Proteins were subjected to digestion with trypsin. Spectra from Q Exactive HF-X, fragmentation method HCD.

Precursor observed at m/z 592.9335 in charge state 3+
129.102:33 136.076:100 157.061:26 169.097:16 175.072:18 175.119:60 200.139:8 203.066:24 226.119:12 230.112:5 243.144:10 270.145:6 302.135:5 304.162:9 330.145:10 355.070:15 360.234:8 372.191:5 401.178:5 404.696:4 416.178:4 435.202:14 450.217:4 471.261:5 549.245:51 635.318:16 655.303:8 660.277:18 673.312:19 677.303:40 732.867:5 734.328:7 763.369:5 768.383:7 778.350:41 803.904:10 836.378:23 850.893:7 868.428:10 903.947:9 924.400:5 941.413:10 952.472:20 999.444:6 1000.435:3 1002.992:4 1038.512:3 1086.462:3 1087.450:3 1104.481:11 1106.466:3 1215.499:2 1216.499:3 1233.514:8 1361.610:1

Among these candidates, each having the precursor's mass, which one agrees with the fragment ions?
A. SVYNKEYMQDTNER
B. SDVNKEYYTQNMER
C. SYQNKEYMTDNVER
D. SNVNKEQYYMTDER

SDVNKEYYTQNMER, option B.

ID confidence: 99%
Explained peaks: imm. Y = 136.076, a(2) = 175.072, y(1) = 175.119, b(2) = 203.066, internal TQ = 230.112, internal NK = 243.144, b(3) = 302.135, y(2) = 304.162, b(4) = 416.178, y(3) = 435.202, y(4) = 549.245, b(6)-H2O = 655.303, y(5)-NH3 = 660.277, b(6) = 673.312, y(5) = 677.303, y(6) = 778.350, b(7) = 836.378, y(7) = 941.413, b(8) = 999.444, y(8)-H2O = 1086.462, y(8)-NH3 = 1087.450, y(8) = 1104.481, y(9)-H2O = 1215.499, y(9)-NH3 = 1216.499, y(9) = 1233.514, y(10) = 1361.610